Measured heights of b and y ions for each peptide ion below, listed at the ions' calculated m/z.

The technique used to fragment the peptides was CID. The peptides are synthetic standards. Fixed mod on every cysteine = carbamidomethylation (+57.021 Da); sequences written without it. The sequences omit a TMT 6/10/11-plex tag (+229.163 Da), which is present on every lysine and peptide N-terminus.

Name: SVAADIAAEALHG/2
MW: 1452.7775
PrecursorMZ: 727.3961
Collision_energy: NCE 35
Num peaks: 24
213.098 10 y2
317.202 2 b1
326.182 6 y3
397.219 7 y4
416.271 4 b2
487.308 5 b3
526.262 3 y5
558.345 5 b4
569.299 1 y12²⁺
597.299 6 y6
668.336 10 y7
673.372 45 b5
689.880 100 b12²⁺
781.420 13 y8
786.456 24 b6
857.493 34 b7
896.447 3 y9
928.530 17 b8
967.484 2 y10
1038.521 4 y11
1057.573 29 b9
1128.610 52 b10
1137.590 2 y12
1241.694 86 b11

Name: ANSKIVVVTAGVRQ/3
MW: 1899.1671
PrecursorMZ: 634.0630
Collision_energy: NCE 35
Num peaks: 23
230.137 12 y4²⁺
301.207 4 b1
303.178 8 y2
415.250 4 b2
430.274 32 b4²⁺
459.267 8 y4
486.816 44 b5²⁺
521.324 4 y10²⁺
530.305 12 y5
536.350 72 b6²⁺
585.884 100 b7²⁺
685.942 16 b9²⁺
699.953 8 y11²⁺
721.461 12 b10²⁺
730.421 28 y7
743.469 12 y12²⁺
749.971 52 b11²⁺
799.506 24 b12²⁺
800.491 28 y13²⁺
829.489 28 y8
877.556 12 b13²⁺
928.557 16 y9
1041.641 4 y10

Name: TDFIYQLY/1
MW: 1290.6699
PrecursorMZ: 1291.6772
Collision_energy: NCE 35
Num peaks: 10
446.245 57 b2
586.287 2 y4
593.313 42 b3
699.371 3 y5
706.397 100 b4
846.440 3 y6
869.461 48 b5
961.467 3 y7
997.519 90 b6
1110.603 69 b7

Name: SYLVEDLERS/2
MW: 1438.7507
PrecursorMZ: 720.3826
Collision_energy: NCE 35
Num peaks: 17
262.151 7 y2
317.202 6 b1
391.194 2 y3
480.266 11 b2
504.278 76 y4
593.350 18 b3
619.305 22 y5
667.861 33 b9²⁺
692.418 28 b4
748.347 7 y6
821.461 25 b5
847.416 11 y7
936.488 100 b6
960.500 11 y8
1049.572 10 b7
1123.563 12 y9
1178.614 17 b8

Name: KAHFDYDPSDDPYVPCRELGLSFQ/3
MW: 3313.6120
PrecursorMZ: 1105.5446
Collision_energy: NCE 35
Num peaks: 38
398.266 2 b3²⁺
471.800 3 b4²⁺
529.313 22 b5²⁺
587.428 3 b1
610.845 4 b6²⁺
658.465 2 b2
668.359 76 b7²⁺
760.401 2 b9²⁺
783.393 1 y13²⁺
795.524 3 b3
817.914 35 b10²⁺
875.428 100 b11²⁺
898.420 2 y15²⁺
923.954 3 b12²⁺
941.936 5 y16²⁺
942.593 2 b4
949.510 2 y8
990.462 7 y17²⁺
1005.486 10 b13²⁺
1047.975 3 y18²⁺
1055.020 20 b14²⁺
1057.620 14 b5
1187.021 1 y20²⁺
1206.594 47 y10
1220.683 2 b6
1305.662 4 y11
1326.134 3 b18²⁺
1335.710 22 b7
1382.676 6 b19²⁺
1411.186 3 b20²⁺
1467.729 6 b21²⁺
1468.725 3 y12
1565.778 35 y13
1584.779 3 b23²⁺
1634.822 1 b10
1680.805 6 y14
1749.848 4 b11
1979.917 13 y17

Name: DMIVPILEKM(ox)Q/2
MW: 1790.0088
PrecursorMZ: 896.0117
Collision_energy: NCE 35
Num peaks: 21
345.197 15 b1
476.238 23 b2
552.320 2 y7²⁺
589.322 64 b3
651.370 7 y3
688.390 100 b4
723.917 1 y10²⁺
749.459 19 b9²⁺
780.412 5 y4
785.443 6 b5
822.977 24 b10²⁺
898.527 2 b6
1006.580 2 y6
1011.611 7 b7
1103.633 90 y7
1140.654 9 b8
1202.702 21 y8
1315.786 8 y9
1446.826 11 y10
1497.911 1 b9
1644.947 1 b10

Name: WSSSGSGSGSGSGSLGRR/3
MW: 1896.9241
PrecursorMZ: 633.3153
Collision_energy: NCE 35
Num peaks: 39
251.166 1 y4²⁺
294.682 3 y5²⁺
323.193 5 y6²⁺
331.220 2 y2
366.709 4 y7²⁺
388.242 12 y3
395.220 8 y8²⁺
416.250 22 b1
438.736 7 y9²⁺
467.247 12 y10²⁺
501.326 6 y4
503.282 16 b2
510.763 6 y11²⁺
539.273 12 y12²⁺
582.789 6 y13²⁺
588.358 5 y5
590.314 15 b3
611.300 70 y14²⁺
645.379 3 y6
654.816 11 y15²⁺
677.346 16 b4
698.332 21 y16²⁺
732.411 13 y7
734.367 27 b5
741.848 90 y17²⁺
789.433 5 y8
821.399 25 b6
862.414 100 b17²⁺
876.465 3 y9
878.421 25 b7
933.486 2 y10
965.453 15 b8
1022.474 11 b9
1109.506 6 b10
1166.528 3 b11
1253.560 1 b12
1308.625 2 y15
1310.581 1 b13
1397.613 1 b14

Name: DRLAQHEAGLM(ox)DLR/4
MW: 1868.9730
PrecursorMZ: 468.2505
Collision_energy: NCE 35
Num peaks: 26
175.119 1 y1
275.636 1 y4²⁺
288.203 28 y2
317.517 2 b6³⁺
332.178 2 y5²⁺
360.689 20 y6²⁺
384.210 23 b8³⁺
396.208 2 y7²⁺
403.230 18 y3
407.243 2 b5²⁺
440.912 2 b10³⁺
457.235 1 y12³⁺
460.729 1 y8²⁺
475.772 13 b6²⁺
489.924 7 b11³⁺
501.298 2 b2
529.258 100 y9²⁺
540.293 7 b7²⁺
550.265 7 y4
575.812 6 b8²⁺
604.323 15 b9²⁺
660.865 9 b10²⁺
663.349 1 y5
720.371 4 y6
791.408 2 y7
791.896 2 b12²⁺